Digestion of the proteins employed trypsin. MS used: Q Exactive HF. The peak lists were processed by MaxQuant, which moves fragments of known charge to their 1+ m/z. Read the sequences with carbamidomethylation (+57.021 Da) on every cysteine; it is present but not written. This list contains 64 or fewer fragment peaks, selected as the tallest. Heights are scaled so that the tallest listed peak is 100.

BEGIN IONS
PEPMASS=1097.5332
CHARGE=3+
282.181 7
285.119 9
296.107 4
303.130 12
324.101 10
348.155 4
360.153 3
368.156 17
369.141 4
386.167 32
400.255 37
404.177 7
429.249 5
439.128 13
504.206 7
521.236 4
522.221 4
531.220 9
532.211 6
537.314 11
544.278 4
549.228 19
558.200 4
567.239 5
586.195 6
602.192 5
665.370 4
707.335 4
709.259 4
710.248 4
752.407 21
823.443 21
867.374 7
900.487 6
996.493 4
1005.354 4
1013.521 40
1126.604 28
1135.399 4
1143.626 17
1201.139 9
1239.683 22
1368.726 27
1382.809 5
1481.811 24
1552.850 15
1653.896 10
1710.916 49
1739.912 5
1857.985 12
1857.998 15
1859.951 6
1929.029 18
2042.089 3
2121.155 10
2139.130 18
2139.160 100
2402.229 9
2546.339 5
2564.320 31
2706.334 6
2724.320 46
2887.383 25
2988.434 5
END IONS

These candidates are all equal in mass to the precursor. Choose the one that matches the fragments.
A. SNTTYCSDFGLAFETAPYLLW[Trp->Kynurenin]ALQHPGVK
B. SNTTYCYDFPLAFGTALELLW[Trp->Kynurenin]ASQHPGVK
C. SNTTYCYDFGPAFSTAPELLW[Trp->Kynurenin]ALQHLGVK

B; SNTTYCYDFPLAFGTALELLW[Trp->Kynurenin]ASQHPGVK.

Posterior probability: 0.90
Assigned peaks: 400.255 (y4); 537.314 (y5); 665.370 (y6); 752.407 (y7); 823.443 (y8); 1013.521 (y9); 1126.604 (y10); 1239.683 (y11); 1368.726 (y12); 1481.811 (y13); 1552.850 (y14); 1653.896 (y15); 1710.916 (y16); 1857.985 (y17); 1929.029 (y18); 2139.160 (y20); 1143.626 (y21(2+)); 1201.139 (y22(2+)); 2564.320 (y23); 303.130 (b3); 404.177 (b4); 567.239 (b5); 1005.354 (b8); 996.493 (y9-17); 2121.155 (y20-18); 2706.334 (y24-18); 285.119 (b3-18); 386.167 (b4-18); 549.228 (b5-18); 709.259 (b6-18); 710.248 (b6-17); 1135.399 (b9-17); 282.181 (internal PLA); 296.107 (internal YC-28); 324.101 (internal YC); 360.153 (internal DFP); 429.249 (internal FPLA); 439.128 (internal CYD); 586.195 (internal CYDF); 602.192 (internal YCYD)